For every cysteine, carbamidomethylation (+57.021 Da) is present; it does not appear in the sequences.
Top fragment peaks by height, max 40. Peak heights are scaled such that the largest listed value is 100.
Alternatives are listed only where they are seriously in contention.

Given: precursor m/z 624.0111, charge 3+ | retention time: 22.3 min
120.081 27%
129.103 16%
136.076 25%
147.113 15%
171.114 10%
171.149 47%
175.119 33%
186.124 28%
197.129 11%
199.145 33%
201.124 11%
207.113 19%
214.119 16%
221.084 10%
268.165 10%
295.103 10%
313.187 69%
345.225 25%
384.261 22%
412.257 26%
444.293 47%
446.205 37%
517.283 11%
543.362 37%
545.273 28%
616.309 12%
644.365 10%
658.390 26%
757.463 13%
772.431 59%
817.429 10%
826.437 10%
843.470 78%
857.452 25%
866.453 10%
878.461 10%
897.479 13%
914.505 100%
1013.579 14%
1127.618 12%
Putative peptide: VVNVPSFNVAANDVVAVR - 0.99
Calculated mass: 1869.0108 Da
Precursor mass error: +0.3 ppm
Bonds covered: 13 of 17
From protein: Small ribosomal subunit protein uS4 (rpsD, Q9KP07)
Protein positions: 129-146
Peak labels: imm F (120.081); int VA (171.114); a2 (171.149); y1 (175.119); int VN-CO (186.124); int VP (197.129); b2 (199.145); int VN (214.119); b3 (313.187); y3 (345.225); a4 (384.261); b4 (412.257); y4 (444.293); int PSFN (446.205); y5 (543.362); int PSFNV (545.273); int PSFNVA (616.309); y6 (658.390); y7 (772.431); y8-NH3 (826.437); y8 (843.470); b8 (857.452); y9-NH3 (897.479); y9 (914.505); y10 (1013.579); y11 (1127.618)

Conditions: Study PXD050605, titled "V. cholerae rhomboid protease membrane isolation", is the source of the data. The biological material was derived from Vibrio cholerae O1 biovar El Tor str. N16961. Cells lysed by French Press, membranes pelleted by ultracentrifugation, SDS-PAGE gel cut into 10 bands, in-gel trypsin digestion, nanoLC-MS/MS on Orbitrap Fusion Lumos, data-dependent acquisition. The sample: strain: N16961; material: membrane fraction; fraction: gel band 10. Digestion protease: trypsin. Tandem mass spectra were obtained on Orbitrap Fusion Lumos.